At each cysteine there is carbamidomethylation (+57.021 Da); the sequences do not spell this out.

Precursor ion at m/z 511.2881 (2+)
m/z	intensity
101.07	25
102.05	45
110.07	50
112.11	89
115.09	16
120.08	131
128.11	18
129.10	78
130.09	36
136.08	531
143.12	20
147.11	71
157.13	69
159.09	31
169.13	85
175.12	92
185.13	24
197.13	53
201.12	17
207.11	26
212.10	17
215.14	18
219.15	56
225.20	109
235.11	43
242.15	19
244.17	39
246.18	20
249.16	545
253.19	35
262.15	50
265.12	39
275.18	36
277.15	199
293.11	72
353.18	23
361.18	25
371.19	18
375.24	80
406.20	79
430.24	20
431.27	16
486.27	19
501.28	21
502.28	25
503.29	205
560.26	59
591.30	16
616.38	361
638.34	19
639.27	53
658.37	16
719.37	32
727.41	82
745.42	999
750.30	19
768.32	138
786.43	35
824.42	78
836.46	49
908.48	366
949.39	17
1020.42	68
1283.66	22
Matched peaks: 175.12: y1, 262.15: y2, 375.24: y3, 503.29: y4, 616.38: y5, 745.42: y6, 908.48: y7, 277.15: b2, 406.20: b3, 486.27: y4-NH3, 727.41: y6-H2O, 249.16: a2, 502.28: p-H2O²⁺, 201.12: internal-LS, 242.15: internal-LQ, 265.12: internal-YE-CO, 293.11: internal-YE, 353.18: internal-ELQ-H2O, 371.19: internal-ELQ, 101.07: imm(Q), 102.05: imm(E), 136.08: imm(Y)
Match: LYELQLSR
Probability: 0.99
Elemental formula: C46H76N12O14
Calculated mass: 1020.5604 Da
Intensity explained: 67%
Bonds covered: 7 of 7

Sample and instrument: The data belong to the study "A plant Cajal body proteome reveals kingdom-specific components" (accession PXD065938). The sample was obtained from Nicotiana benthamiana. Conditions of this sample: material: leaf nuclear fractions and isolated Cajal bodies; extract: fluorescence-activated sorted nuclei and particles, crosslink reversed; method: label-free, Orbitrap Exploris 480, top20 HCD; pooled peak list. The proteins underwent trypsin digestion. Where isotope peaks gave a fragment's charge, it was converted to its singly charged m/z.